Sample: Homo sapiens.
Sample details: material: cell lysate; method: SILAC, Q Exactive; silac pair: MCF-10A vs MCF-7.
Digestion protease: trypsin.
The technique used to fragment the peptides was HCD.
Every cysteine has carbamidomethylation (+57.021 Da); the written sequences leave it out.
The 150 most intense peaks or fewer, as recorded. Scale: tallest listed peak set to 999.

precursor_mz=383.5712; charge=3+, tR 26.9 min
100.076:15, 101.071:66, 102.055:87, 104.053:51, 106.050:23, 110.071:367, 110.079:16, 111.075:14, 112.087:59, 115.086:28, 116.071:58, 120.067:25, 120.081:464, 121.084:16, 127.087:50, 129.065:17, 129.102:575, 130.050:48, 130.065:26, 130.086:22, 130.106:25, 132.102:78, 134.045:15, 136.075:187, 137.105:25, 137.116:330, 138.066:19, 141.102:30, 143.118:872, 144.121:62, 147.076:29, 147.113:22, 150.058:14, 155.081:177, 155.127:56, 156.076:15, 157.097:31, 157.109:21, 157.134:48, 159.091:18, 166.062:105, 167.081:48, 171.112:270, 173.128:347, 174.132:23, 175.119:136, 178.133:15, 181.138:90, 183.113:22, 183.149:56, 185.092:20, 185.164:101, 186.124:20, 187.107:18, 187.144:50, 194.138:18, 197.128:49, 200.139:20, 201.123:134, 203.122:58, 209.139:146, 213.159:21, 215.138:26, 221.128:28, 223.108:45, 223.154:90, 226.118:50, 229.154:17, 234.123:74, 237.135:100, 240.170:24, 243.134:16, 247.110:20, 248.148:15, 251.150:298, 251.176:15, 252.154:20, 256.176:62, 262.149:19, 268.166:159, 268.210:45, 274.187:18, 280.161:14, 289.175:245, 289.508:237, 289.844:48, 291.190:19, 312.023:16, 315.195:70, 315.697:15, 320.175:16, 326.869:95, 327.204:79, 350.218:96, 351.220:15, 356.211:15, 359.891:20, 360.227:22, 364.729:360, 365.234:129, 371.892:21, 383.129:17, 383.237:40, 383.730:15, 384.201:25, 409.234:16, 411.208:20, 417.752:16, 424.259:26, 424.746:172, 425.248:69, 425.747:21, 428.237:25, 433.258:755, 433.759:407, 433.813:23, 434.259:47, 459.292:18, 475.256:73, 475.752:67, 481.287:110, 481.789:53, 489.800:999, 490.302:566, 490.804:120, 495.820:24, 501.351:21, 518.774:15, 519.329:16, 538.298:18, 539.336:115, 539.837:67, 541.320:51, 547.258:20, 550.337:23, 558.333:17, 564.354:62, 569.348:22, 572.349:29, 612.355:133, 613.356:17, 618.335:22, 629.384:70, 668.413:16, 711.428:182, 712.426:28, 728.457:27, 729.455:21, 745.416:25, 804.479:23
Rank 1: AVLHVALRNR
Chance of being right: 99%
Modifications: none | Monoisotopic mass: 1147.6938 Da | Precursor error: -1.8 ppm | Cleavages seen: 6 of 9 | Protein's organism: Homo sapiens | Order taken from the database: A6-N9
What each peak is: 110.071 imm H, 111.075 imm H isotope, 112.087 imm R-NH3, 143.118 a_2, 144.121 a_2 isotope, 157.109 y_1-H2O, 171.112 b_2, 175.119 y_1, 185.164 internal VL-CO, 209.139 internal HV-CO, 213.159 internal VL, 223.154 internal LH-CO, 237.135 internal HV, 251.150 internal LH, 252.154 internal LH isotope, 289.175 y_7+++, 289.508 y_7+++ isotope, 289.844 y_7+++ 2nd isotope, 315.195 y_5++, 315.697 y_5++ isotope, 326.869 y_8+++, 327.204 y_8+++ isotope, 350.218 internal VLH, 351.220 internal VLH isotope, 359.891 y_9+++, 360.227 y_9+++ isotope, 364.729 y_6++, 365.234 y_6++ isotope, 424.746 y_7-NH3++, 425.248 y_7-NH3++ isotope, 425.747 y_7-NH3++ 2nd isotope, 428.237 y_3-NH3, 433.258 y_7++, 433.759 y_7++ isotope, 434.259 y_7++ 2nd isotope, 481.287 y_8-NH3++, 481.789 y_8-NH3++ isotope, 489.800 y_8++, 490.302 y_8++ isotope, 490.804 y_8++ 2nd isotope, 539.336 y_9++, 539.837 y_9++ isotope, 541.320 y_4-NH3, 612.355 y_5-NH3, 613.356 y_5-NH3 isotope, 629.384 y_5, 711.428 y_6-NH3, 712.426 y_6-NH3 isotope, 728.457 y_6, 729.455 y_6 isotope